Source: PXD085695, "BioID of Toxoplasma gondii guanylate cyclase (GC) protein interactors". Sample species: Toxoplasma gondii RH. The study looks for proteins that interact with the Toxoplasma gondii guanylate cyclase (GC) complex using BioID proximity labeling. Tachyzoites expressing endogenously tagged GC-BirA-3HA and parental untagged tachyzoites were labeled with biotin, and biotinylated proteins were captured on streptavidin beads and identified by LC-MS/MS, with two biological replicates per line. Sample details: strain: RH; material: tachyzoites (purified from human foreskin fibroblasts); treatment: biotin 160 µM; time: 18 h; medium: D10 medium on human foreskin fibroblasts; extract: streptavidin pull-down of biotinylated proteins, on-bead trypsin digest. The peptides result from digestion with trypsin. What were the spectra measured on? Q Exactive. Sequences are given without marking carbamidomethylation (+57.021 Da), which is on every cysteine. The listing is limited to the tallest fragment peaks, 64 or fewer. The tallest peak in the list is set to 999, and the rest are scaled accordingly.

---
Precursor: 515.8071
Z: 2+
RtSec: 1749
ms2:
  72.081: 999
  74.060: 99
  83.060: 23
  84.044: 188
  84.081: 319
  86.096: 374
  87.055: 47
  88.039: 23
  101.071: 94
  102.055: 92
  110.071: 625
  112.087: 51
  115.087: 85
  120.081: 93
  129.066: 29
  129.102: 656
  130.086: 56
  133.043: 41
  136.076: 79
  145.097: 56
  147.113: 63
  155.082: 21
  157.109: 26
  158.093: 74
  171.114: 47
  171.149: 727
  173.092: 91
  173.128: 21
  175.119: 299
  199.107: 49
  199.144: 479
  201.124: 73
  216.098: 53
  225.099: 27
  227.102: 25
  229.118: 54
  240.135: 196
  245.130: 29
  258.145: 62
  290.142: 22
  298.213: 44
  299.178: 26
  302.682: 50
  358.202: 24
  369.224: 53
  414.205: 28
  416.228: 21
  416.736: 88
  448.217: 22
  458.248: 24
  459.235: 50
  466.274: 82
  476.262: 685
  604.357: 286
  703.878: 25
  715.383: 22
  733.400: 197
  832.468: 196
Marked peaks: [(72.081, "immonium V"), (84.044, "immonium E-H2O"), (84.081, "immonium K-NH3"), (102.055, "immonium E"), (112.087, "immonium R-NH3"), (120.081, "immonium F"), (157.109, "y1-H2O"), (158.093, "y1-NH3"), (171.149, "a2"), (175.119, "y1"), (199.144, "b2"), (201.124, "internal VE-CO"), (229.118, "internal VE"), (240.135, "internal EK-H2O"), (245.130, "internal PF"), (258.145, "internal EK"), (298.213, "b3"), (302.682, "y5^2"), (358.202, "y6-H2O^2"), (416.736, "y7^2"), (458.248, "y4-H2O"), (459.235, "y4-NH3"), (466.274, "y8^2"), (476.262, "y4"), (604.357, "y5"), (715.383, "y6-H2O"), (733.400, "y6"), (832.468, "y7")]
Plausible peptides:
1. VVVEKPFGR	0.99
Calculated mass: 1029.5971 Da; Precursor error: +2.5 ppm; Explained intensity: 66%; Bonds covered: 6 of 8; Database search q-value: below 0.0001; Order taken from the database: P6-G8